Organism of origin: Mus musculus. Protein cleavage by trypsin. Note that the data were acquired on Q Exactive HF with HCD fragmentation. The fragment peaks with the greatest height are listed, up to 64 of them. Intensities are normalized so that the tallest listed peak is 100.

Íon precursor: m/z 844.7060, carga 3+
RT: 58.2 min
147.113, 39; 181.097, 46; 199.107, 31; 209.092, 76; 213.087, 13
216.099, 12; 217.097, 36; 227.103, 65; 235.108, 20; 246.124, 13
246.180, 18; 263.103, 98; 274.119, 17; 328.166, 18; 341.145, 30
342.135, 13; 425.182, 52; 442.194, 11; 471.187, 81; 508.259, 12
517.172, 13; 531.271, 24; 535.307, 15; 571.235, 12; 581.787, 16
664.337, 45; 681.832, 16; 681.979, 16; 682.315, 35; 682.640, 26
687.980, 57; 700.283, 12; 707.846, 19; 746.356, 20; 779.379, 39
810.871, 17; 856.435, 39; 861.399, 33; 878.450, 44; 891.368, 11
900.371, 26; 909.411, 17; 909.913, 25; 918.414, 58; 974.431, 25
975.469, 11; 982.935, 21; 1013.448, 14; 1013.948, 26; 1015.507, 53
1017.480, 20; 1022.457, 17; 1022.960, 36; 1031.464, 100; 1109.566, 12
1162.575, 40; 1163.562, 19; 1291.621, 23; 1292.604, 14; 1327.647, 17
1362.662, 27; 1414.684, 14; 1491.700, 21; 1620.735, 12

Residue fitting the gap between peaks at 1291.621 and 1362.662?
The residue matching the gap of 71.041 is alanine (A), residue mass 71.037.

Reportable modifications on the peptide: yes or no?
Yes, specifically cyclisation to pyroglutamate on the N-terminus.

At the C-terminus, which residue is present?
Lysine [K].

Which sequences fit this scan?
(pyro)-QPFDPENTEEAEFHVDESTTVK, probability 99%

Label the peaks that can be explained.
y1 147.113, y2 246.180, y5 535.307, y7 779.379, y8 878.450, y9 1015.507, y9²⁺ 508.259, y10 1162.575, y10²⁺ 581.787, y11 1291.621, y12 1362.662, y12²⁺ 681.832, y13 1491.700, y13²⁺ 746.356, y14 1620.735, y14²⁺ 810.871, y15²⁺ 861.399, y16²⁺ 918.414, y17²⁺ 982.935, y18²⁺ 1031.464, b2 209.092, b4 471.187, y16-H2O²⁺ 909.411, y16-NH3²⁺ 909.913, y17-NH3²⁺ 974.431, y18-H2O²⁺ 1022.457, y18-NH3²⁺ 1022.960, a2 181.097, a3 328.166, int. PE-CO 199.107, int. DP 213.087, int. NT 216.099, int. PE 227.103, int. FD-CO 235.108, int. FD 263.103, int. PEN 341.145, int. PENT 442.194, int. PENTE 571.235, int. PENTEE 700.283

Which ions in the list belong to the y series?
y1, y2, y5, y7, y8, y9, y10, y11, y12, y13, y14, y15, y16, y17 and y18.

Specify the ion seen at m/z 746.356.
At m/z 746.356 the ion is y13²⁺, which denotes the last 13 residues (EAEFHVDESTTVK), charge 2+.

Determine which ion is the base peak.
The ion observed at m/z 1031.464 is y18²⁺. It represents the last 18 residues (PENTEEAEFHVDESTTVK), charge 2+.